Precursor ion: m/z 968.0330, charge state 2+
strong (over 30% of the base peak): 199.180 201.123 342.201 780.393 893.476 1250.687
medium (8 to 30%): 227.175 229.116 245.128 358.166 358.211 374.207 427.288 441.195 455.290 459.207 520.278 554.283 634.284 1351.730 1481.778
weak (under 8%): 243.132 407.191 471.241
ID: LLDIETPFILPYLMEK
Conf.: firm
Other possibilities: none close
Mods: none | Elemental formula: C93H147N17O25S | Precursor error: +2.1 ppm | Intensity explained: 89% | Bond coverage: 8 of 15 | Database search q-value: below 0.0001 | Source protein: Nucleoporin NUP170 (NUP170, P38181) | Position in protein: 1174-1189 | Taxon: Saccharomyces cerevisiae | Observed mass: 1934.051 Da | Order taken from the database: I4-E5, P7-I9, P11-Y12, M14-K16
What each peak is: y3 (407.19), y4 (520.28), y6 (780.39), y7 (893.48), y10 (1250.69), y11 (1351.73), b2 (227.18), b3 (342.20), a2 (199.18), internal-LD-CO (201.12), internal-LD (229.12), internal-IE (243.13), internal-PF (245.13), internal-PFI (358.21), internal-LPY (374.21), internal-DIET (459.21), internal-LDIE (471.24), internal-PYLME (634.28)

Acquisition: The material is from Saccharomyces cerevisiae. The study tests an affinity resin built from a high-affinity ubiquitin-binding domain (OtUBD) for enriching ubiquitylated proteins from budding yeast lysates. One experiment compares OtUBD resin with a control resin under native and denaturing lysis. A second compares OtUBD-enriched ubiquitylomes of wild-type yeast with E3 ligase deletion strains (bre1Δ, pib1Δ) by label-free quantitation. Conditions of this sample: material: whole cell lysate, affinity pulldown eluate; medium: YPD; time: mid-exponential phase. The protease used was trypsin. Which instrument? Q Exactive.